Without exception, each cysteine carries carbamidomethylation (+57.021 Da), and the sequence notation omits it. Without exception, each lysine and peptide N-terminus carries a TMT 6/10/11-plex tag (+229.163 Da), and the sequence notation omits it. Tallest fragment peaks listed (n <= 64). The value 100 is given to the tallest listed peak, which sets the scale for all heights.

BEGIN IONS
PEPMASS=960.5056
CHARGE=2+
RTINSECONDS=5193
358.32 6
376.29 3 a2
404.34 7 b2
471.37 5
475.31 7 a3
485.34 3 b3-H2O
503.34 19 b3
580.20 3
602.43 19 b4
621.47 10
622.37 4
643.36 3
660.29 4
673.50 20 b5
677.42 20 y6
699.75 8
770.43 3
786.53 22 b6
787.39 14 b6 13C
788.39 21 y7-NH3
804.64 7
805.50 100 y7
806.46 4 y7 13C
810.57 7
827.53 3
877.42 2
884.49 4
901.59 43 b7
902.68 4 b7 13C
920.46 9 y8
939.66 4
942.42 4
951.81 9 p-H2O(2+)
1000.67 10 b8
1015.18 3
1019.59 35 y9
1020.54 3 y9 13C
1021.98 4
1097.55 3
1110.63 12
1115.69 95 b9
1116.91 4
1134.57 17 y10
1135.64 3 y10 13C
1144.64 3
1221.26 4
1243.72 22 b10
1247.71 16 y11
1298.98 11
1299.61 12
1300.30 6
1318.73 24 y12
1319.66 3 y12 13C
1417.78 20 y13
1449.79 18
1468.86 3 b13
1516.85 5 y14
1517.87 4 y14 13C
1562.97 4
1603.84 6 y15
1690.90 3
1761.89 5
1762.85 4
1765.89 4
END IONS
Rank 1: SSVVALDVDQPGANYR (near certain, 99%)
Modified residues: only the fixed ones; Chemical formula: C80[13C]4H135N22[15N]O28; Theoretical neutral mass: 1918.9951 Da; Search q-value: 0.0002; Protein: Zinc finger protein 217 (ZNF217, O75362)

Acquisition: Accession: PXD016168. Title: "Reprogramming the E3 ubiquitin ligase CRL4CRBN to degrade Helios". Sampled organism(s): Homo sapiens. Urea lysis, reduction/alkylation, methanol/chloroform precipitation, LysC/trypsin digestion, TMT 11-plex labelling, high-pH reversed-phase fractionation into 24 pooled fractions; nanoLC 190 min gradient on Orbitrap Fusion Lumos. Sample conditions: run type: fraction series; strain: Jurkat; material: cells; health: T-cell acute lymphoblastic leukemia cell line; time: 4 hours; tmt channels: vehicle (DMSO) x3, ALV1 1 µM, ALV2 1 µM; fraction: 23. Protease: trypsin. Note that the data were acquired on Orbitrap Fusion Lumos with CID fragmentation. Fragment m/z values are accurate only to about 0.5.